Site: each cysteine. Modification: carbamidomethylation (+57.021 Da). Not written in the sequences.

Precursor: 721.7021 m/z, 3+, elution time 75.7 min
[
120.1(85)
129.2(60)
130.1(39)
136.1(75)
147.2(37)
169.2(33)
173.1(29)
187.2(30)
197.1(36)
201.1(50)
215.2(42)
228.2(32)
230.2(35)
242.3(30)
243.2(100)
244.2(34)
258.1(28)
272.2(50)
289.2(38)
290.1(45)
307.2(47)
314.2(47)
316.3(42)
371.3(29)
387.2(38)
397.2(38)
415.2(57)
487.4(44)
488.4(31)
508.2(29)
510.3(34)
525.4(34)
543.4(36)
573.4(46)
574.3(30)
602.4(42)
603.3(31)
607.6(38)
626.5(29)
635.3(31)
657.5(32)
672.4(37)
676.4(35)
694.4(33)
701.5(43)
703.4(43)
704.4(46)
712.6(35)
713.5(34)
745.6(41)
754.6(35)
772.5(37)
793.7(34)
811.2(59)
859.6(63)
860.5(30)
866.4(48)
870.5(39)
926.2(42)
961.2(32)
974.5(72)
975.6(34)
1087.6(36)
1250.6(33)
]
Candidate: (ac)-AEATQLQEYLDSAVDIARK - 0.99
Modified residues: acetylation on the N-terminus
Formula: C93H151N25O34
Mass error: -0.5 ppm
Protein: Inositol-1-monophosphatase (A0A913XLZ8)
Protein positions: 2-20
Organism: Exaiptasia diaphana
Observed mass: 2162.084 Da
Residues the ladder does not order: A1-E2, Q7-E8, I16-R18
Fragment ions:
[
120.1(85) <?>
129.2(60) <y1-H2O>
130.1(39) <?>
136.1(75) <imm Y>
147.2(37) <y1>
169.2(33) <?>
173.1(29) <?>
187.2(30) <?>
197.1(36) <?>
201.1(50) <?>
215.2(42) <a2>
228.2(32) <?>
230.2(35) <?>
242.3(30) <?>
243.2(100) <b2>
244.2(34) <?>
258.1(28) <?>
272.2(50) <?>
289.2(38) <?>
290.1(45) <?>
307.2(47) <?>
314.2(47) <b3>
316.3(42) <?>
371.3(29) <?>
387.2(38) <?>
397.2(38) <?>
415.2(57) <b4>
487.4(44) <y4>
488.4(31) <?>
508.2(29) <?>
510.3(34) <?>
525.4(34) <?>
543.4(36) <b5>
573.4(46) <?>
574.3(30) <?>
602.4(42) <y5>
603.3(31) <?>
607.6(38) <?>
626.5(29) <?>
635.3(31) <?>
657.5(32) <?>
672.4(37) <?>
676.4(35) <?>
694.4(33) <?>
701.5(43) <y6>
703.4(43) <?>
704.4(46) <?>
712.6(35) <?>
713.5(34) <?>
745.6(41) <?>
754.6(35) <y13^2>
772.5(37) <y7>
793.7(34) <?>
811.2(59) <y14^2>
859.6(63) <y8>
860.5(30) <y8 M+1>
866.4(48) <?>
870.5(39) <?>
926.2(42) <?>
961.2(32) <y17^2>
974.5(72) <y9>
975.6(34) <y9 M+1>
1087.6(36) <y10>
1250.6(33) <y11>
]

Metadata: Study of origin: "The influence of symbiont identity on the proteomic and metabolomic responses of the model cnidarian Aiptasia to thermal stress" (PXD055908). Sample from Exaiptasia diaphana. Sample conditions: material: host tissue fraction (symbionts removed). The sample was digested using trypsin. Spectra were acquired by HCD fragmentation; the instrument was Orbitrap Fusion Lumos. Low-resolution MS/MS; allow 0.5 m/z on fragment masses.